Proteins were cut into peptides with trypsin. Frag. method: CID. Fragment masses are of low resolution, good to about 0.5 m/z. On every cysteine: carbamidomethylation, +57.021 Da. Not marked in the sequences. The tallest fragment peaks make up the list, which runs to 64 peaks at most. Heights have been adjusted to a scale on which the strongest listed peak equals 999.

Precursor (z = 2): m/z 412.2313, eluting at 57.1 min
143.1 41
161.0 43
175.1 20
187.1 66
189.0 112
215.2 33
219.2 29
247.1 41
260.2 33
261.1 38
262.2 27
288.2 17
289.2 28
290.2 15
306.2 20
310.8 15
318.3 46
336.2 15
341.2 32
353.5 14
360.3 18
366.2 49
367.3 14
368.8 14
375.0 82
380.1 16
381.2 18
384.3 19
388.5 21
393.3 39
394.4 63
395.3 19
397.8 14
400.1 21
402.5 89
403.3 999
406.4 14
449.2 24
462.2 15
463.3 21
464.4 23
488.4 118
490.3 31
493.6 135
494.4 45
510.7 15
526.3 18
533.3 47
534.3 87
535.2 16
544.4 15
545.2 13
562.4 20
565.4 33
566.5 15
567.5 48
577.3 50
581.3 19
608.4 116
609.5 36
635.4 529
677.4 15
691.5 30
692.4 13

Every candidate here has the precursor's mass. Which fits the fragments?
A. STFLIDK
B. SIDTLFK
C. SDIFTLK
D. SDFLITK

The answer is A. How many b and y ions does each candidate match? 11 for A, 2 for B, 5 for C and 4 for D.

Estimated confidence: confident, 99%
Interpreted peaks:
ion	m/z
a2	161.0
b2	189.0
y3	375.0
p-H2O²⁺	403.3
b4	449.2
y4	488.4
a5	534.3
y5	635.4